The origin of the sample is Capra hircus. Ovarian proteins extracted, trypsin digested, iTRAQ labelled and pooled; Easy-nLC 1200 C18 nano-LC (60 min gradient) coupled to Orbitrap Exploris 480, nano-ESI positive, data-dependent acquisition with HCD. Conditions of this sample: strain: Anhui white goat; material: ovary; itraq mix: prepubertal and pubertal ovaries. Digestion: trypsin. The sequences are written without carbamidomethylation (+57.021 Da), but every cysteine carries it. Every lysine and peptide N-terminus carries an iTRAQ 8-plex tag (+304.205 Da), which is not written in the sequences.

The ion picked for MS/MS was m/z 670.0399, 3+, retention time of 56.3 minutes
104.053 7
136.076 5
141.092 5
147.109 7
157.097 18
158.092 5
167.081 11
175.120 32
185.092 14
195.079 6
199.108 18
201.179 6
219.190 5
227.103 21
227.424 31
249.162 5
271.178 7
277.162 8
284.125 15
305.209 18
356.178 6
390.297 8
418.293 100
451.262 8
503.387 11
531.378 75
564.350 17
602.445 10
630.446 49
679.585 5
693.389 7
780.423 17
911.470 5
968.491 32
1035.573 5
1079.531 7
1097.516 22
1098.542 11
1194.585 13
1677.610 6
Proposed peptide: LLVPSPEGMSEIYLR
Estimated confidence: 99%
Elemental formula: C84[13C]7H150N21[15N]O26S | Calculated monoisotopic mass: 2007.1018 Da | Error: -1.9 ppm | Backbone bonds with an ion: 12 of 14 | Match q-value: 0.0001 | Neutral mass: 2007.098 Da
Identified fragments:
  175.120 y1
  451.262 y3
  564.350 y4
  693.389 y5
  780.423 y6
  911.470 y7
  968.491 y8
  1097.516 y9
  1194.585 y10
  418.293 b1
  531.378 b2
  630.446 b3
  158.092 y1-NH3
  271.178 y2-NH3
  1079.531 y9-H2O
  390.297 a1
  503.387 a2
  602.445 a3
  157.097 internal PS-CO
  167.081 internal PS-H2O
  185.092 internal PS
  199.108 internal PE-CO
  227.103 internal PE
  284.125 internal PEG
  104.053 immonium M
  136.076 immonium Y
  305.209 whole tag